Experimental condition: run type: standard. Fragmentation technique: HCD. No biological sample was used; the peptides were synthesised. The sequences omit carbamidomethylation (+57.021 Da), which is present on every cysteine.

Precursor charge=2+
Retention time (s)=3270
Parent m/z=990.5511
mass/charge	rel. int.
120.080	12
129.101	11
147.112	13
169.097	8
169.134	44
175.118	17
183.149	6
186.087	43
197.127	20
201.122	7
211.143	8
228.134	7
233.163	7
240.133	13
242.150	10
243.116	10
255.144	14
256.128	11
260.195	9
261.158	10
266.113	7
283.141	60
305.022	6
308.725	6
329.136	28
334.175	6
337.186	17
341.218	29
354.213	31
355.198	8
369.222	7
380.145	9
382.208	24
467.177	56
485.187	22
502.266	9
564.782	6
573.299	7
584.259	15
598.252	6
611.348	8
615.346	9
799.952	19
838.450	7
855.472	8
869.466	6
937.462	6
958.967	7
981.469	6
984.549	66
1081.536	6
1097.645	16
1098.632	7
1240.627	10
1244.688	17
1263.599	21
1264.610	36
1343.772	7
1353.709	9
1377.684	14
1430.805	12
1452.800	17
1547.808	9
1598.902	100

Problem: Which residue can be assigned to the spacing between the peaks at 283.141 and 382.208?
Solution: The distance between the peaks is 99.067, which fits the residue mass of valine (V), 99.068.

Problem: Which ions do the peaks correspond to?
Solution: 147.112 = y1+ | 611.348 = y5+ | 984.549 = y8+ | 1097.645 = y9+ | 1244.688 = y10+ | 1343.772 = y11+ | 1430.805 = y12+ | 1598.902 = y14+ | 799.952 = y14++ | 186.087 = b2+ | 283.141 = b3+ | 382.208 = b4+ | 129.101 = y1-H2O+ | 266.113 = b3-NH3+ | 255.144 = a3+ | 354.213 = a4+ | 256.128 = internal PAS | 334.175 = internal SVF | 355.198 = internal VPAS | 502.266 = internal PASVF | 615.346 = internal PASVFL | 120.080 = Imm-F

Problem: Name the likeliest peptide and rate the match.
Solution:
1. ANPVPASVFLPLYHDLVK [99%]

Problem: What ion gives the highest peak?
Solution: m/z 1598.902, ion y14+, the last 14 residues (PASVFLPLYHDLVK), charge 1+.

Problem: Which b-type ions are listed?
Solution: b2, b3 and b4.

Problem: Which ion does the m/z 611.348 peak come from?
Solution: m/z 611.348 = y5+; the last 5 residues (HDLVK), charge 1+.

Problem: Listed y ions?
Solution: y1, y5, y8, y9, y10, y11, y12 and y14.